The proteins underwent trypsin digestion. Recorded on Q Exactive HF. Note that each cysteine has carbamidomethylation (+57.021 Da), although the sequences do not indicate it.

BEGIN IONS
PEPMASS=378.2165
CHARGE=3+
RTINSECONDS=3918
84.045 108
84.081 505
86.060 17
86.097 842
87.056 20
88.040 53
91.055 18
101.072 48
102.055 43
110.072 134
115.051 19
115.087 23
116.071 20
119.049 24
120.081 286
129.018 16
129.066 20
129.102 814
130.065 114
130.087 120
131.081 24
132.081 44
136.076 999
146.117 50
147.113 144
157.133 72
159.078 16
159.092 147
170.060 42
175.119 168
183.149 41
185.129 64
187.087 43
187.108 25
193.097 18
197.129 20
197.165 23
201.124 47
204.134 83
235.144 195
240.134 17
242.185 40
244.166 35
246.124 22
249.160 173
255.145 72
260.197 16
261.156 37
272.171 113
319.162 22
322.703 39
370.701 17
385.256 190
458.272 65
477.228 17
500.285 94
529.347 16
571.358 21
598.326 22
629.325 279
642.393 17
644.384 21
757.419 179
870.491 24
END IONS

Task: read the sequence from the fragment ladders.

The precursor has m/z 378.2165 and charge 3+, which gives a neutral mass of 1131.628 Da.

y ladder (C-terminus first), start = water + proton (19.018):
y1 175.119: +156.101 = R
y2 272.171: +97.052 = P
y3 385.256: +113.085 = L/I
y4 500.285: +115.029 = D
y5 629.325: +129.040 = E
y6 757.419: +128.094 = K
MH+ exceeds the last y ion by 375.22, corresponding to a gap (residues unknown)

These singly charged ions give only part of the sequence: <gap 375.22>KEDLPR. Any L could be I.

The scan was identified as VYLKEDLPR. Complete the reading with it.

375.22 Da is VYL, whose residues add up to 375.216.
Calculated mass 1131.629 Da; observed 1131.628 Da.

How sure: firm
Peak assignments:
175.119	y1
272.171	y2
385.256	y3
500.285	y4
629.325	y5
757.419	y6
255.145	y2-NH3
370.701	y6-NH3(2+)
235.144	a2
242.185	internal LK
84.045	E-H2O immonium
84.081	K-NH3 immonium
86.097	L/I immonium
88.040	D immonium
102.055	E immonium
136.076	Y immonium